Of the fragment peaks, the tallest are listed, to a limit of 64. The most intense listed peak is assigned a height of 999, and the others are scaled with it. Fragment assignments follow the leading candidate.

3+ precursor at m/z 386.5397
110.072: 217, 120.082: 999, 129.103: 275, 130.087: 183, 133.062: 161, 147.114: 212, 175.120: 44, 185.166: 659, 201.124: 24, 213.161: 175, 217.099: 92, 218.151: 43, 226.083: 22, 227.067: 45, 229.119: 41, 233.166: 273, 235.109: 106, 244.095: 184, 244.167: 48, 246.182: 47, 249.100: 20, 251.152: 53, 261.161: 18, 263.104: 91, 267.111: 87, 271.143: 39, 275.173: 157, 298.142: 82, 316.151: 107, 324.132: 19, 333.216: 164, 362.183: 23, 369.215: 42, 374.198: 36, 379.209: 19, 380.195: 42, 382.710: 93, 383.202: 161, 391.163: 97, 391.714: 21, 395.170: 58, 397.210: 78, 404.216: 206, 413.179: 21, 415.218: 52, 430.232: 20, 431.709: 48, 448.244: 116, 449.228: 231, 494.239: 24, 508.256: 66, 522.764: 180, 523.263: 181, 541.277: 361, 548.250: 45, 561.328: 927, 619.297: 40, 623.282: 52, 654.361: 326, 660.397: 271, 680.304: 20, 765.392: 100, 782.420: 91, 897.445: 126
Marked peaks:
147.114: y1 +K
218.151: y2 +A
275.173: y3 +G
404.216: y4 +E
541.277: y5 +H
271.143: y5^2
654.361: y6 +L
782.420: y7 +Q
391.714: y7^2
897.445: y8 +D
449.228: y8^2
522.764: y9^2 +F
261.161: b2 +LF
129.103: y1-18
130.087: y1-17
201.124: y2-17
523.263: y5-18
765.392: y7-17
382.710: y7-18^2
383.202: y7-17^2
233.166: a2
235.109: int(FD-28)
244.095: int(DQ)
249.100: int(HE-18)
251.152: int(LH)
263.104: int(FD)
267.111: int(HE)
324.132: int(HEG)
362.183: int(LHE-18)
379.209: int(QLH)
380.195: int(LHE)
391.163: int(FDQ)
395.170: int(HEGA)
494.239: int(DQLH)
508.256: int(QLHE)
110.072: immonium H
120.082: immonium F
Likeliest peptide: LFDQLHEGAK
Probability: 99%
Next best: none close
Mods: none | Formula: C52H80N14O16 | Intensity explained: 61% | Bonds covered: 9 of 9

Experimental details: The origin of the sample is Homo sapiens. Tandem mass spectra were obtained by HCD.